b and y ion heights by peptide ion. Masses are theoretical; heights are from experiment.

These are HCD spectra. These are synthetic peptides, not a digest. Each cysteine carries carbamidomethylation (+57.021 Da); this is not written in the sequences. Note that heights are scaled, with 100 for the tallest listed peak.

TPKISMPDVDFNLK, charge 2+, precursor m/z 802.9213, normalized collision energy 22
147.113 3 y1
260.197 3 y2
327.203 17 b3
440.287 39 b4
521.308 13 y4
527.319 5 b5
658.359 33 b6
703.871 100 y12^2+
735.404 9 y6
752.397 10 y13^2+
870.439 4 b8
947.483 46 y8
1078.524 11 y9
1084.534 10 b10
1165.556 41 y10
1278.640 15 y11

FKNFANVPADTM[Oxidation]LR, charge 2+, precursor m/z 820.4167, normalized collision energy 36
175.119 22 y1
276.171 40 b2
288.203 6 y2
390.214 38 b3
410.205 3 y7^2+
435.238 1 y3
536.286 32 y4
537.282 14 b4
603.301 1 b11^2+
608.319 12 b5
651.313 3 y5
722.350 10 y6
722.362 10 b6
746.882 1 y13^2+
819.403 100 y7
821.430 8 b7
918.471 15 y8
918.483 15 b8
1032.514 20 y9
1103.551 16 y10
1104.547 5 b10
1250.620 8 y11
1364.663 8 y12

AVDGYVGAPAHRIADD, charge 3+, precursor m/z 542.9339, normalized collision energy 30
134.045 13 y1
171.113 39 b2
286.140 10 b3
447.725 37 y8^2+
511.754 30 y10^2+
561.289 42 y11^2+
589.294 8 y5
642.820 11 y12^2+
662.314 12 b7
671.331 36 y13^2+
726.353 6 y6
728.844 100 y14^2+
894.443 67 y8
965.480 10 y9
1022.501 40 y10
1121.570 7 y11

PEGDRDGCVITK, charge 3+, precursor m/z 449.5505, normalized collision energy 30
147.113 34 y1
227.103 16 b2
248.160 44 y2
284.124 1 b3
335.643 2 b6^2+
361.245 7 y3
399.151 3 b4
444.169 39 b8^2+
460.313 3 y4
474.750 5 y8^2+
493.703 32 b9^2+
550.245 6 b10^2+
555.252 1 b5
560.774 70 y10^2+
600.769 2 b11^2+
625.296 100 y11^2+
677.365 4 y6
792.392 1 y7
887.331 8 b8
986.400 14 b9
1099.484 2 b10

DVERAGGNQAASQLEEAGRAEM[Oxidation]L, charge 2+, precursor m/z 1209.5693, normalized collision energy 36
215.103 12 b2
279.137 11 y2
344.145 7 b3
500.246 35 b4
535.255 5 b11^2+
571.283 11 b5
642.800 7 b13^2+
685.326 7 b7
763.377 23 y7
799.369 14 b8
892.414 15 b18^2+
892.419 15 y8
927.428 18 b9
970.464 62 b19^2+
998.465 20 b10
1005.983 64 b20^2+
1021.462 6 y9
1038.000 19 y20^2+
1069.502 30 b11
1070.504 100 b21^2+
1134.546 43 y10
1144.022 15 b22^2+
1152.056 35 y22^2+
1156.534 43 b12
1284.593 12 b13
1397.677 6 b14
1526.719 8 b15

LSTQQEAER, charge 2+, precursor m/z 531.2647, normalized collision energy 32
175.119 27 y1
201.123 44 b2
304.162 14 y2
375.199 29 y3
380.683 11 y6^2+
431.207 22 y7^2+
474.723 6 y8^2+
504.241 49 y4
632.300 100 y5
760.358 42 y6
861.406 65 y7
948.438 61 y8

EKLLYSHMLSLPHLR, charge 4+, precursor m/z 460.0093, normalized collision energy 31
175.119 14 y1
213.135 7 y3^2+
258.145 5 b2
261.661 61 y4^2+
288.203 20 y2
318.203 3 y5^2+
361.719 2 y6^2+
368.543 18 y9^3+
371.229 5 b3
397.554 11 y10^3+
418.261 4 y7^2+
425.262 36 y3
451.908 18 y11^3+
483.781 6 y8^2+
489.603 17 y12^3+
522.315 100 y4
527.297 8 y13^3+
552.311 17 y9^2+
595.827 18 y10^2+
601.816 2 b10^2+
635.399 9 y5
677.358 25 y11^2+
722.431 37 y6
733.900 9 y12^2+
734.408 14 b6
835.515 21 y7
966.555 13 y8